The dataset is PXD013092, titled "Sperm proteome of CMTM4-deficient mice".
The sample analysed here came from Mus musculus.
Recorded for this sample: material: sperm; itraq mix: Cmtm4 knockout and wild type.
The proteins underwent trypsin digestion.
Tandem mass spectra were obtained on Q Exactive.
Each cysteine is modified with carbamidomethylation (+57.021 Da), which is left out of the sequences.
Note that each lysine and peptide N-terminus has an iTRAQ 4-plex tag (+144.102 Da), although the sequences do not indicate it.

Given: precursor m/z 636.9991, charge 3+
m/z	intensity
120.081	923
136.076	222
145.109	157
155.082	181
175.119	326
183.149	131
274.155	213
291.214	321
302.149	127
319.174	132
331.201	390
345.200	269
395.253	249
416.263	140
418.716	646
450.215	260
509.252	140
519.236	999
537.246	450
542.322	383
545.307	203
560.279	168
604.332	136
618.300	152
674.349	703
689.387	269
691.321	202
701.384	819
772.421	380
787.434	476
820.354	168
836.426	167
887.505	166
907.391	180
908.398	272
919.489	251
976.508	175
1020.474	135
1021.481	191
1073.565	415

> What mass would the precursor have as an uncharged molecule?
1907.975 Da, calculated as (m/z − 1.00728) × 3.

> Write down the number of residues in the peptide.
Number of residues: 16.

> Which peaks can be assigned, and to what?
319.174 y3
604.332 y6
701.384 y7
772.421 y8
919.489 y9
976.508 y10
1073.565 y11
395.253 b2
542.322 b3
689.387 b4
345.200 b4^2+
836.426 b5
418.716 b5^2+
302.149 y3-17
560.279 b8-18^2+
155.082 int(PG)
120.081 immonium F
145.109 intact tag

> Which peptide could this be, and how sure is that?
  LHFFM[Oxidation]PGFAPLTARGS | firm

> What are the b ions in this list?
b2, b3, b4 and b5.